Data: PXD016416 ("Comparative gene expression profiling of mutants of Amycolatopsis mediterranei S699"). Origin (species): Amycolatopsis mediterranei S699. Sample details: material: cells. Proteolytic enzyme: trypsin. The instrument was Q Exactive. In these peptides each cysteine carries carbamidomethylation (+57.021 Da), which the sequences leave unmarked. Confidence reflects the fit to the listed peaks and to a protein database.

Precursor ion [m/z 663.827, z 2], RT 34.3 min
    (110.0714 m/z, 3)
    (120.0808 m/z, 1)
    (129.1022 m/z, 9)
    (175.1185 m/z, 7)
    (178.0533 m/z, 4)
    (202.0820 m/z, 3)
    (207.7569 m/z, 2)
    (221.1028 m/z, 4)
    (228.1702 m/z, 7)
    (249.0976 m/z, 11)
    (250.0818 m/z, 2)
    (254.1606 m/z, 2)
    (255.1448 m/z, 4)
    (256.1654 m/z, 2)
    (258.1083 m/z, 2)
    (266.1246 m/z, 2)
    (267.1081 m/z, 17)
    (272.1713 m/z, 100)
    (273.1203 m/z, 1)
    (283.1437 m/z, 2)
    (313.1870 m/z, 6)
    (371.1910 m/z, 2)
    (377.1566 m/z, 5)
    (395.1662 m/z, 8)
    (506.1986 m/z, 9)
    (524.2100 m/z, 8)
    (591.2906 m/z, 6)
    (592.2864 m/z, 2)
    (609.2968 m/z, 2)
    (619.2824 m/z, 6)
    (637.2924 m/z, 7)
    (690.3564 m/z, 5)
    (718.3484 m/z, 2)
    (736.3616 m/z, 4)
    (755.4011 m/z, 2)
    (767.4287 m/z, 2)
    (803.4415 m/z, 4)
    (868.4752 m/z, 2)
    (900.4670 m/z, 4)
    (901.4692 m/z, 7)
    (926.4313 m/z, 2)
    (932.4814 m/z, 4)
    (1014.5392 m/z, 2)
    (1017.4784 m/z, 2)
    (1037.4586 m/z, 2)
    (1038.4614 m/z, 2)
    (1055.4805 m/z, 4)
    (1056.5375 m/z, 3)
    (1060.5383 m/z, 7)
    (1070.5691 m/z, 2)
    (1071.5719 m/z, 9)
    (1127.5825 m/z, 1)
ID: EHQEIVGFDPR
Estimated probability: 99%
PTMs: none
Calculated mass: 1325.6364 Da
Intensity explained: 74%
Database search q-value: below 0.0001
Protein match: Peptidase (RAM_47415, A0A9R0P7U6)
Taxon: Amycolatopsis mediterranei
Order not fixed by the main ion series: E1-H2, G7-D9
Ion assignments: {"imm H": 110.0714, "imm F": 120.0808, "y1": 175.1185, "b2-H2O": 249.0976, "y2-H2O": 254.1606, "y2-NH3": 255.1448, "int(QE)": 258.1083, "int(HQ)": 266.1246, "b2": 267.1081, "y2": 272.1713, "int(QEI)": 371.1910, "b3-H2O": 377.1566, "b3": 395.1662, "b4-H2O": 506.1986, "b4": 524.2100, "y5": 591.2906, "a5": 609.2968, "b5-H2O": 619.2824, "b5": 637.2924, "y6": 690.3564, "b6-H2O": 718.3484, "b6": 736.3616, "y7": 803.4415, "y8": 932.4814, "b9-H2O": 1037.4586, "b9-H2O isotope": 1038.4614, "b9": 1055.4805, "y9": 1060.5383}